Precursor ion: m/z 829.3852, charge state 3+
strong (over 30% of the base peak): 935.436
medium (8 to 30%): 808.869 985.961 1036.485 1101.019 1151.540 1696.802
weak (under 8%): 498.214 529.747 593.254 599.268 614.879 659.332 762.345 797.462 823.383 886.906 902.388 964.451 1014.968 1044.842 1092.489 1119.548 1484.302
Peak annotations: 593.254 [y5], 902.388 [y8 +PPD], 529.747 [y9(2+) +R], 808.869 [y15(2+)], 886.906 [y17(2+) +GV], 935.436 [y18(2+) +P], 985.961 [y19(2+) +T], 1036.485 [y20(2+) +T], 1101.019 [y21(2+) +E], 1151.540 [y22(2+) +T], 1092.489 [y21-NH3(2+)], 498.214 [b5-H2O], 599.268 [b6-H2O], 823.383 [precursor-H2O(3+)]
Potential peptides:
1. SPTETTPGVGSAVEDRPPDSSEDR (0.90)
Molecular formula: C100H160N30O44; Calculated monoisotopic mass: 2485.1205 Da; Matched intensity: 87%; Backbone bonds with an ion: 10 of 23; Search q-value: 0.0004; Termini: one end was not made by the enzyme; Stretches of unproven order: S1-P2, G8-V9, G10-D15, P17-D19, S20-R24

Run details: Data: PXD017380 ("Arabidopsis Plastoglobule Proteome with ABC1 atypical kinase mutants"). The sample originates from Arabidopsis thaliana. The digestion used trypsin. Instrument | Q Exactive.